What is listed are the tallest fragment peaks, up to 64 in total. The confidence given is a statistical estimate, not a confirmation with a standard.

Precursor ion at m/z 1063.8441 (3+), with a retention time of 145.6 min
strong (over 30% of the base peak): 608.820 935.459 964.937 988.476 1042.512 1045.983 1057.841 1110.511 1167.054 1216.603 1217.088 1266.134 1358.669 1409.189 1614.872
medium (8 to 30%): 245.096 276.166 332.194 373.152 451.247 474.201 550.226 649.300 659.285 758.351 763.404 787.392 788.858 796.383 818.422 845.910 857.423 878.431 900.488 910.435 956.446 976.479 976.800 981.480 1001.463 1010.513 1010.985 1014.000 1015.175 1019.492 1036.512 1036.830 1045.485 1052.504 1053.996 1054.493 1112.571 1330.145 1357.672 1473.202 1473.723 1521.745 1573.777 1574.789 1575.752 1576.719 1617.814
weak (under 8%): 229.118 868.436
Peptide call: M[+15.9949]PQTGQVVLEDGVEVGC[+57.0215]GSTIDRPSVGETR
Assignment confidence: high
Mods: oxidation on M1 and carbamidomethylation on C17; Formula: C130H217N39O50S2; Monoisotopic mass: 3188.5078 Da; Error: +0.8 ppm; Bonds covered: 16 of 29; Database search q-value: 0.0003; Residues the ladder does not order: G12-V13, G16-D22, R23-E28, T29-R30
Peak assignments: y2 at 276.166 | y8^2 at 451.247 | y15^2 at 796.383 | y16^2 at 845.910 | y17^2 at 910.435 | y19^2 at 988.476 | y20^2 at 1045.983 | y21^2 at 1110.511 | y22^2 at 1167.054 | y23^2 at 1216.603 | y24^2 at 1266.134 | y25^2 at 1330.145 | y26^2 at 1358.669 | y27^2 at 1409.189 | y28^2 at 1473.202 | y29^2 at 1521.745 | b2 at 245.096 | b3 at 373.152 | b4 at 474.201 | b6 at 659.285 | b7 at 758.351 | b8 at 857.423 | y10-17 at 1112.571 | y13-17 at 1357.672 | parent-64^3 at 1042.512 | parent-18^3 at 1057.841 | internal VE at 229.118

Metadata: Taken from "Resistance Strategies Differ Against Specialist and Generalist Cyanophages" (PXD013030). Experimental condition: organism: Synechococcus; treatment: cyanophage infection. The proteins underwent trypsin digestion. How were the spectra acquired? On Q Exactive, using HCD.